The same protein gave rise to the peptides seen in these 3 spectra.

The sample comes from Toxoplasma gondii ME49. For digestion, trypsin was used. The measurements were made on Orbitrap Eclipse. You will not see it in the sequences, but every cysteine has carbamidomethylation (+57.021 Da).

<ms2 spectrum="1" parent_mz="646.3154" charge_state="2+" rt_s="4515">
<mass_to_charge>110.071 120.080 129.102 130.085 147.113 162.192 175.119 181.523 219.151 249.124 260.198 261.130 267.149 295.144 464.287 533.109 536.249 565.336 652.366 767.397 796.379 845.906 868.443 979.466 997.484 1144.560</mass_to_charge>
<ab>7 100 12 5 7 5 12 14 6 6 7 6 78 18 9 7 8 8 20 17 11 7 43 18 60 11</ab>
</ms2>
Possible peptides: {"FFETDSTGFLK": "99%"}
Ion assignments: 120.080 is imm. F, 129.102 is y1-H2O, 130.085 is y1-NH3, 147.113 is y1, 260.198 is y2, 267.149 is a2, 295.144 is b2, 464.287 is y4, 565.336 is y5, 652.366 is y6, 767.397 is y7, 868.443 is y8, 979.466 is y9-H2O, 997.484 is y9, 1144.560 is y10

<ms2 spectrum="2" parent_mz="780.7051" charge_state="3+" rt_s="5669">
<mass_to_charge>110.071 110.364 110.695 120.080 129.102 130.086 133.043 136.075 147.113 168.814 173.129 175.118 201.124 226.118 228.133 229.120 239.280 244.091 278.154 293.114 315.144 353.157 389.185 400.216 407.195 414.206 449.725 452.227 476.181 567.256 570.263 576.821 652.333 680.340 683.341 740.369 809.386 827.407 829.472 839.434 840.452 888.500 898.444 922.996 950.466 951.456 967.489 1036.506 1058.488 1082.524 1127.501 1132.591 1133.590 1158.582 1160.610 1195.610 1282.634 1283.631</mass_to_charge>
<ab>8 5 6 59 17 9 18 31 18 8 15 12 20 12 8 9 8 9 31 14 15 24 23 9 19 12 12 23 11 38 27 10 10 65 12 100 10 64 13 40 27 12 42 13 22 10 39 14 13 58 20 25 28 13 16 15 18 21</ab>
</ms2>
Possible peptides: {"SGHAVDIFACSLDQVGLYEMK": "99%"}
Ion assignments: 110.071 is imm. H, 120.080 is imm. F, 129.102 is y1-H2O, 130.086 is y1-NH3, 133.043 is imm. C(cam), 136.075 is imm. Y, 147.113 is y1, 173.129 is SL-CO internal, 201.124 is SL internal, 228.133 is QV internal, 229.120 is DI internal, 244.091 is DQ internal, 278.154 is y2, 293.114 is YE internal, 353.157 is b4, 389.185 is y3-H2O, 407.195 is y3, 414.206 is b8^2+, 449.725 is b9^2+, 452.227 is b5, 476.181 is CSLD internal, 567.256 is b6, 570.263 is y4, 680.340 is b7, 683.341 is y5, 740.369 is y6, 809.386 is b8-H2O, 827.407 is b8, 839.434 is y7, 898.444 is b9, 950.466 is y8-NH3, 967.489 is y8, 1058.488 is b10, 1082.524 is y9, 1127.501 is b11-H2O, 1195.610 is y10, 1282.634 is y11, 1283.631 is y11 isotope

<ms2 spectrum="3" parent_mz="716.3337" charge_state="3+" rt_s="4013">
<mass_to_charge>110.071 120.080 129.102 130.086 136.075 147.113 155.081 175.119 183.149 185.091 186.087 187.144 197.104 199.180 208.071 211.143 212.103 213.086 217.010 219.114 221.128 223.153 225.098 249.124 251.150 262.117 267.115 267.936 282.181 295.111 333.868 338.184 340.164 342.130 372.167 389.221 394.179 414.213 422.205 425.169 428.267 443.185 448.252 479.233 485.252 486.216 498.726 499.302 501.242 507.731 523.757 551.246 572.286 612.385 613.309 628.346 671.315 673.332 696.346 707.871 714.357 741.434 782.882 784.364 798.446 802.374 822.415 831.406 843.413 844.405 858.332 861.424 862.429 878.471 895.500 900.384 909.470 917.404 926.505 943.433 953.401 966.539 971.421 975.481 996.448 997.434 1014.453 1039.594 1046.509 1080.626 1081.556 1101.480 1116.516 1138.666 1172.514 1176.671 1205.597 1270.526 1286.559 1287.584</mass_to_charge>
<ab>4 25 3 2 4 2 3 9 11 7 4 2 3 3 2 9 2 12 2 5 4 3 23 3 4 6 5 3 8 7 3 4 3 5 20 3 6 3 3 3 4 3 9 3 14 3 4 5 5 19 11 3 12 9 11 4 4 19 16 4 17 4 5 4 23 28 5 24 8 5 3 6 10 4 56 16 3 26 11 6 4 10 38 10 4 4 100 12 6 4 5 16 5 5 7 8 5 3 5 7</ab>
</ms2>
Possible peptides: {"SHFLQTFNASPDETAYYR": "99%"}
Ion assignments: 110.071 is imm. H, 120.080 is imm. F, 136.075 is imm. Y, 175.119 is y1, 185.091 is SP internal, 186.087 is NA internal, 197.104 is a2, 213.086 is PD internal, 221.128 is TF-CO internal, 225.098 is b2, 249.124 is TF internal, 262.117 is FN internal, 338.184 is y2, 342.130 is PDE internal, 372.167 is b3, 389.221 is FLQ internal, 422.205 is b7-H2O^2+, 479.233 is b8-H2O^2+, 485.252 is b4, 498.726 is y8-H2O^2+, 501.242 is y3, 507.731 is y8^2+, 523.757 is b9^2+, 551.246 is y9^2+, 572.286 is y4, 613.309 is b5, 673.332 is y5, 696.346 is b6-H2O, 714.357 is b6, 784.364 is y6-H2O, 802.374 is y6, 843.413 is b7-H2O, 844.405 is b7-NH3, 861.424 is b7, 900.384 is y7-NH3, 917.404 is y7, 975.481 is b8, 996.448 is y8-H2O, 997.434 is y8-NH3, 1014.453 is y8, 1046.509 is b9, 1101.480 is y9, 1116.516 is b10-NH3, 1172.514 is y10, 1286.559 is y11
Likely also present: HIYAADDGGAPLAPGLEAGPVR, 3+, precursor 716.37. Ions: 251.150 is b2, 414.213 is b3, 499.302 is y5, 628.346 is y6, 671.315 is b6, 798.446 is y8, 895.500 is y9, 966.539 is y10, 971.421 is b10, 1176.671 is y12

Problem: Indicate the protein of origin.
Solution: Protein transport protein SEC23 (TGME49_291680, A0A125YTJ1).

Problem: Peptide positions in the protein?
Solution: SGHAVDIFACSLDQVGLYEMK (358-378), FFETDSTGFLK (406-416), SHFLQTFNASPDETAYYR (602-619).

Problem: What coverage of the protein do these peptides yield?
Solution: Coverage by residue: 50 of 791 (6%).